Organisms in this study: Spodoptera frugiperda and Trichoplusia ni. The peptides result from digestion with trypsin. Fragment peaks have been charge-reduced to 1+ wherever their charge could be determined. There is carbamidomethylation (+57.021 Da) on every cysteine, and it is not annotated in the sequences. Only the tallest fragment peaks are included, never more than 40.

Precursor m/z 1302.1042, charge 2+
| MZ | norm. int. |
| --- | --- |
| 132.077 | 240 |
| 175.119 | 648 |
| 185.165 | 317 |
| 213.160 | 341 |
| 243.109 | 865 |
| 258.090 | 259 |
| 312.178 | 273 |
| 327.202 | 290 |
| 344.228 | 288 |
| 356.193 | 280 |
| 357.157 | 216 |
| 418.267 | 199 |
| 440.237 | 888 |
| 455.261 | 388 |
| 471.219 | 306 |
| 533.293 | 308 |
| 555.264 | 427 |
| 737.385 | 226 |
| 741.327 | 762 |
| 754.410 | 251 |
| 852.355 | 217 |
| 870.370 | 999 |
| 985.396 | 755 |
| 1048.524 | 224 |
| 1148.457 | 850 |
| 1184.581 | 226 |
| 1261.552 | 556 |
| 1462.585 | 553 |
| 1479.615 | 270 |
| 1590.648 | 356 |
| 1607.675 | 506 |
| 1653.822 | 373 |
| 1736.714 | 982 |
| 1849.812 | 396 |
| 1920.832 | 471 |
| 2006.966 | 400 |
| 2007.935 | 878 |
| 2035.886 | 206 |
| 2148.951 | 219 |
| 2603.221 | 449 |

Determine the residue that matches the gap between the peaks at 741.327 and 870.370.
The observed gap, 129.043, agrees with the residue mass of glutamate (E), 129.043.

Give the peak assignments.
175.119,y1
312.178,y2
440.237,y3
555.264,y4
741.327,y6
870.370,y7
985.396,y8
1148.457,y9
1261.552,y10
1479.615,y11
1607.675,y12
1736.714,y13
1849.812,y14
1920.832,y15
2148.951,y17
213.160,b2
327.202,b3
455.261,b4
754.410,b7
852.355,y7-H2O
1462.585,y11-NH3
1590.648,y12-NH3
737.385,b7-NH3
185.165,a2
243.109,int. NQ
356.193,int. NQL
471.219,int. NQLD

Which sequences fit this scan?
LVNQLDALEQW(diox)LYDEGEDQHR (prob. 0.90)

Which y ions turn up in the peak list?
y1, y2, y3, y4, y6, y7, y8, y9, y10, y11, y12, y13, y14, y15 and y17.

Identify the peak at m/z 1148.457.
The signal at m/z 1148.457 corresponds to y9, namely the last 9 residues (YDEGEDQHR), charge 1+.

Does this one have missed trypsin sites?
Count: 0.